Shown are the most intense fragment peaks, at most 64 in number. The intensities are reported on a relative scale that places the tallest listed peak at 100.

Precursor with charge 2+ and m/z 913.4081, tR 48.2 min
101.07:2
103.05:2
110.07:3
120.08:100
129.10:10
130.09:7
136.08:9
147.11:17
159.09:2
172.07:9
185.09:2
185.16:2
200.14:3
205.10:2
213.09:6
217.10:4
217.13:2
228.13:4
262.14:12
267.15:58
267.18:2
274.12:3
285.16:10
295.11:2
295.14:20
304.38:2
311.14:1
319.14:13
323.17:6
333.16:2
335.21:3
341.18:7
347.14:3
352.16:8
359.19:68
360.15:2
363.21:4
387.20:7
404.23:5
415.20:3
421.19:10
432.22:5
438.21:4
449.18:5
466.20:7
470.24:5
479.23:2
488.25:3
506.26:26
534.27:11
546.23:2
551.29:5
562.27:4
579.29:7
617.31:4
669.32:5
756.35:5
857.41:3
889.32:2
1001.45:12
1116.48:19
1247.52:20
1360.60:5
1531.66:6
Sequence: FFGNLMDSGTSYFPDK 99%
Modified residues: none; Formula: C84H116N18O26S; Monoisotopic mass: 1824.8029 Da; Precursor error: -0.7 ppm; Matched intensity: 85%; Bond coverage: 13 of 15; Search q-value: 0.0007; Neutral mass: 1824.802 Da
Matched peaks:
120.08: imm F
359.19: y3
267.15: a2
506.26: y4
295.14: b2
1247.52: y11
1116.48: y10
147.11: y1
319.14: internal-FGN
262.14: y2
1001.45: y9
285.16: internal-GNL
129.10: y1-H2O
172.07: internal-GN
136.08: imm Y
352.16: b3
466.20: b4
579.29: b5
130.09: y1-NH3
341.18: y3-H2O
213.09: internal-PD
1531.66: y14
1360.60: y12
669.32: y5
756.35: y6
449.18: b4-NH3
432.22: internal-FGNL
551.29: a5
562.27: b5-NH3
228.13: internal-NL
438.21: a4
200.14: internal-NL-CO
488.25: y4-H2O
857.41: y7
360.15: internal-FPD
185.09: internal-PD-CO
205.10: internal-FG
311.14: internal-YF

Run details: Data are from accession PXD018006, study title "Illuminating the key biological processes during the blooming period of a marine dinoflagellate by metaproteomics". The sample was prepared from Prorocentrum donghaiense. The sample: material: cells (field phytoplankton); setting: coastal sea, dinoflagellate bloom area; extract: tryptic peptides, high-pH reversed-phase fraction. The enzyme used for digestion was trypsin. Data were collected with HCD fragmentation on Q Exactive HF.